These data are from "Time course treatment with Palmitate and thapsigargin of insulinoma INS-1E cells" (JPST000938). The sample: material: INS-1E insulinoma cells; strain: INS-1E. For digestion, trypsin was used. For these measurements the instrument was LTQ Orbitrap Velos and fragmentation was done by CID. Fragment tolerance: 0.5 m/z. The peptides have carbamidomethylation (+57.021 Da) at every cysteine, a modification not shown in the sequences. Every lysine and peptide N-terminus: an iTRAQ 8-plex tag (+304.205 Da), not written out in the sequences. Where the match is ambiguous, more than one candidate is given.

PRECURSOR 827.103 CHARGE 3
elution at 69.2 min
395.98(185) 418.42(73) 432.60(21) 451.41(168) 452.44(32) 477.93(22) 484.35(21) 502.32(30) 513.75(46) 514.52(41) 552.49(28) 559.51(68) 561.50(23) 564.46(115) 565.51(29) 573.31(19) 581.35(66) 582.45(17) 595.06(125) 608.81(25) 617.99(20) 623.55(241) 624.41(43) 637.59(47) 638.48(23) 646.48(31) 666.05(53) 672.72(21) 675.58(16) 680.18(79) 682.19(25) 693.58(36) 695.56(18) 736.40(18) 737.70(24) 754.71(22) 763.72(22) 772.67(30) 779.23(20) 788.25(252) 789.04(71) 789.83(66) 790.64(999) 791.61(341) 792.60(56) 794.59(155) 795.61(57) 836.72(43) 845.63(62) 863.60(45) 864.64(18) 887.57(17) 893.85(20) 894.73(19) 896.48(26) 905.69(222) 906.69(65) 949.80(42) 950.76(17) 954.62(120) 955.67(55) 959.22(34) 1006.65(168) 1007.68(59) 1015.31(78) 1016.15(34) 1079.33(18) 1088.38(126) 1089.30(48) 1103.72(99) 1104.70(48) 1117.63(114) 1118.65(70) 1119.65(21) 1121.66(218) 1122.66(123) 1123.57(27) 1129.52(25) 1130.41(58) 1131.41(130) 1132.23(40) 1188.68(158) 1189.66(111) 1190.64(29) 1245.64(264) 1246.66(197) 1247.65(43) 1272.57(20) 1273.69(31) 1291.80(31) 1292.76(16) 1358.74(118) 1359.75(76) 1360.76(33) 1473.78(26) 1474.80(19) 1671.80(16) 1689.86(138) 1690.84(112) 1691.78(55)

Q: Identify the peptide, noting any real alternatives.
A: LYGGVCYAGIDTDPELK (prob. 0.99)

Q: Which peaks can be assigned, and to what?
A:
* 395.98 = y4^2+
* 418.42 = b1
* 451.41 = y1
* 452.44 = y1 isotope
* 561.50 = y7^2+
* 564.46 = y2
* 565.51 = y2 isotope
* 581.35 = b2
* 582.45 = b2 isotope
* 595.06 = b8^2+
* 617.99 = y8^2+
* 623.55 = b9^2+
* 646.48 = y9^2+
* 682.19 = y10^2+
* 693.58 = y3
* 763.72 = y11^2+
* 788.25 = b12^2+
* 790.64 = y4
* 791.61 = y4 isotope
* 794.59 = b5
* 795.61 = b5 isotope
* 845.63 = b13^2+
* 905.69 = y5
* 906.69 = y5 isotope
* 954.62 = b6
* 955.67 = b6 isotope
* 1006.65 = y6
* 1007.68 = y6 isotope
* 1103.72 = y7-H2O
* 1117.63 = b7
* 1118.65 = b7 isotope
* 1121.66 = y7
* 1122.66 = y7 isotope
* 1188.68 = b8
* 1189.66 = b8 isotope
* 1245.64 = b9
* 1246.66 = b9 isotope
* 1291.80 = y9
* 1292.76 = y9 isotope
* 1358.74 = b10
* 1359.75 = b10 isotope
* 1473.78 = b11
* 1474.80 = b11 isotope
* 1689.86 = b13
* 1690.84 = b13 isotope

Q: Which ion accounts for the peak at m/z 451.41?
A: The ion at m/z 451.41 is y1, corresponding to the last residue (K), charge 1+.

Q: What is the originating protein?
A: Cytoplasmic polyadenylation element binding protein 2 (Cpeb2, A0ABK0LST5, Rattus norvegicus), residues 910 to 926; number of other genes with the same peptide: 2.

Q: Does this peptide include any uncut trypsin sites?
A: None were missed.